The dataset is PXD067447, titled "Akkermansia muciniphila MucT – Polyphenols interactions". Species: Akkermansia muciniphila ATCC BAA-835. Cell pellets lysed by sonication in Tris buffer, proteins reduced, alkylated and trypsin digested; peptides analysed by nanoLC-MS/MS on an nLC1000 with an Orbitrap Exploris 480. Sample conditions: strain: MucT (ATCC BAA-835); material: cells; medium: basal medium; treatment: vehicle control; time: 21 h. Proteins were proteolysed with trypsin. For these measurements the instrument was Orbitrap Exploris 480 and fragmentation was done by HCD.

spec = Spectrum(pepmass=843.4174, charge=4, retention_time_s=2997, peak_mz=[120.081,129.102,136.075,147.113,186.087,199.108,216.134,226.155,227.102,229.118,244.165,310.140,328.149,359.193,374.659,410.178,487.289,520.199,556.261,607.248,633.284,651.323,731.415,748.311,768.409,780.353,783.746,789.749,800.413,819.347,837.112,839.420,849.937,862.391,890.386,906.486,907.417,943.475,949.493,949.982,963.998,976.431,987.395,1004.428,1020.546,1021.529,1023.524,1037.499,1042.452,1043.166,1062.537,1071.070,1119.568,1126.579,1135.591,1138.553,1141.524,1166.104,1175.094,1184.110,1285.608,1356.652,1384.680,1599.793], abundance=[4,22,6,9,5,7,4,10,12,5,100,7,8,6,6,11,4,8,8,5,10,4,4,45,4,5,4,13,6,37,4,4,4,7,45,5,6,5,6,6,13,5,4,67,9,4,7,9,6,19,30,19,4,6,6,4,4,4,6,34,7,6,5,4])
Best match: RCEMLDAANPETIDLVSKVFDEYMLKDPK - 99%
PTMs: none | Elemental formula: C147H236N36O48S3 | Theoretical neutral mass: 3369.6295 Da | Explained intensity: 89% | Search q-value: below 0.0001 | Taxon: Akkermansia muciniphila | Precursor neutral mass: 3369.640 Da | Stretches of unproven order: R1-M4, S17-K18, E22-Y23, M24-L25
Identified fragments:
mz,ion
244.165,y2
1004.428,b9
890.386,b8
748.311,b6
819.347,b7
1184.110,y20++
1062.537,y18-NH3++
129.102,y1-H2O
1071.070,y18++
1043.166,b27+++
963.998,y16++
789.749,y20+++
227.102,PE internal
410.178,b7++
226.155,y2-H2O
633.284,b5
1020.546,y17++
147.113,y1
520.199,b4
328.149,PET internal
556.261,PETID internal
199.108,PE-CO internal
310.140,PET-H2O internal
1285.608,y10
862.391,a8
1023.524,y8
1135.591,y19++
1175.094,y20-H2O++
136.075,Y immonium
374.659,b6++
800.413,y13++
359.193,y3
1126.579,y19-H2O++
780.353,b14++
976.431,a9
1384.680,y11
607.248,b11-NH3++
229.118,LD internal
906.486,y15++
186.087,AN internal
987.395,b9-NH3
731.415,y6
1138.553,y9
216.134,SK internal
1599.793,y13
120.081,F immonium
849.937,y14++
487.289,y4